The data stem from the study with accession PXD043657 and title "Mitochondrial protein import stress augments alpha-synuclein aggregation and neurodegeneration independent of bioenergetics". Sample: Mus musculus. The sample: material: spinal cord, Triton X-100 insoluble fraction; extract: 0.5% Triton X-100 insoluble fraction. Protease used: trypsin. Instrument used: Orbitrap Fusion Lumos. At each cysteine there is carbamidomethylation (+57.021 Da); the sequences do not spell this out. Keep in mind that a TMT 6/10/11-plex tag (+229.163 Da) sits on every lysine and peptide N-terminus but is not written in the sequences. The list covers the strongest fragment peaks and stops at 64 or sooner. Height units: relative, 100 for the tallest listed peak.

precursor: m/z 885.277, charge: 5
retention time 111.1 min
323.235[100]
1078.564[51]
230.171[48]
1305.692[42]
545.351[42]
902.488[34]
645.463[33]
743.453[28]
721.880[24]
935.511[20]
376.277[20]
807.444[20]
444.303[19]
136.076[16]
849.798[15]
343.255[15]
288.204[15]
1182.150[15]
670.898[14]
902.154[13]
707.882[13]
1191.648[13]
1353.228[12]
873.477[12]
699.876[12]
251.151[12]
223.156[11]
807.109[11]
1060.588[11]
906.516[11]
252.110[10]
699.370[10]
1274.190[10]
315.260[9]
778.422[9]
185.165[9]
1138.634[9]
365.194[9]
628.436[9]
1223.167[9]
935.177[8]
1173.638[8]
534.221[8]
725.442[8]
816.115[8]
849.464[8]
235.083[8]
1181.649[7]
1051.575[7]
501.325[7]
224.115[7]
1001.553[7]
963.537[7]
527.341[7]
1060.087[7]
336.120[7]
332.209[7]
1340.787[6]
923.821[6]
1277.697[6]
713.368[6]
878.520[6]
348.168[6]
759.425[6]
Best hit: LTTPTYGDLNHLVSATM(+15.99)SGVTTCLRFPGQLNADLRK - 90%
Calculated monoisotopic mass: 4421.3241 Da
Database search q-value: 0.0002
Stretches of unproven order: P4-T5, V13-M17, S18-V20, T21-F26, P27-D33, L34-R35
Annotation: {"Imm-Y": 136.076, "int. HL-CO": 223.156, "int. NH-CO": 224.115, "intact tag": 230.171, "int. HL": 251.151, "int. NH": 252.110, "a1": 315.260, "y3 2+": 323.235, "int. YGD": 336.120, "b1": 343.255, "int. LNH": 365.194, "y1": 376.277, "b2": 444.303, "b3-H2O": 527.341, "int. PTYGD": 534.221, "b3": 545.351, "y3-NH3": 628.436, "y3": 645.463, "y10 2+": 670.898, "b11-NH3 2+": 713.368, "b11 2+": 721.880, "b5-H2O": 725.442, "b5": 743.453, "b12 2+": 778.422, "a6": 878.520, "b6": 906.516, "b7": 963.537, "y16-NH3 2+": 1051.575, "y16 2+": 1060.087, "y16 2+ M+1": 1060.588, "b8": 1078.564, "b9-H2O": 1173.638, "y19 2+": 1181.649, "y19 2+ M+1": 1182.150, "b9": 1191.648, "a10": 1277.697, "b10": 1305.692, "y10": 1340.787}